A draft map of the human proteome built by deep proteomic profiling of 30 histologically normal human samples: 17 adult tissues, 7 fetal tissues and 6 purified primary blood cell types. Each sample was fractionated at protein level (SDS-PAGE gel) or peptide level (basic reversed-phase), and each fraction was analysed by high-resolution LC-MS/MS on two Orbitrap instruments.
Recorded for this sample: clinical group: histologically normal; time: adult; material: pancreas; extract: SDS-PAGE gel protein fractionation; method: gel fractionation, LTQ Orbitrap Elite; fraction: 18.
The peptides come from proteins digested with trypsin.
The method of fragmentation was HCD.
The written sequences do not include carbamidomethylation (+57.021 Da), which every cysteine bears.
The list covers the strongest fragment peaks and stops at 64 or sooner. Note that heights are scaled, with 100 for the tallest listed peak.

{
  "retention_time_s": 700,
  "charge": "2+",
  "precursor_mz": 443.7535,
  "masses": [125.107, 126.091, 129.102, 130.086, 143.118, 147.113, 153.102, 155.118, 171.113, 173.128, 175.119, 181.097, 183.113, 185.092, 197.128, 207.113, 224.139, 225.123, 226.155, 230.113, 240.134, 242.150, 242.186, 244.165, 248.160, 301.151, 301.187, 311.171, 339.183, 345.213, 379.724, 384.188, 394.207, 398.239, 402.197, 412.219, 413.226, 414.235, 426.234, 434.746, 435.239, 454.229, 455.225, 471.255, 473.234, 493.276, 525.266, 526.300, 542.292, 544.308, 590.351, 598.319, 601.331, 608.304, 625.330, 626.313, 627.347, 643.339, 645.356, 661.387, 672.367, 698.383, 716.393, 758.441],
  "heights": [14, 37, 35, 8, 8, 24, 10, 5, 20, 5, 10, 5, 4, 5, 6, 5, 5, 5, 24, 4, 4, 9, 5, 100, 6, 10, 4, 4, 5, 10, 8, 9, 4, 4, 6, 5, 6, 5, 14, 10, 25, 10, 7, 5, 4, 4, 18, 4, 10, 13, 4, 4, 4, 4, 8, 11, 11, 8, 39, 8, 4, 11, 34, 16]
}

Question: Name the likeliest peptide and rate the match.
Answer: (ac)-KATGAATPK
Probability: 0.99

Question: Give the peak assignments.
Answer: 244.17 y2; 645.36 y7; 129.10 y1-H2O; 716.39 y8; 435.24 precursor-NH3²⁺; 147.11 y1; 226.16 y2-H2O; 171.11 b1; 525.27 b6-NH3; 544.31 y6; 698.38 y8-H2O; 626.31 b7-NH3; 627.35 y7-H2O; 345.21 y3; 454.23 b5-NH3; 434.75 precursor-H2O²⁺; 542.29 b6; 301.15 internal-ATGA; 242.15 b2; 130.09 y1-NH3; 625.33 b7-H2O; 643.34 b7; 143.12 a1; 225.12 b2-NH3; 471.26 b5; 224.14 b2-H2O; 230.11 internal-ATG; 526.30 y6-H2O; 398.24 y4-H2O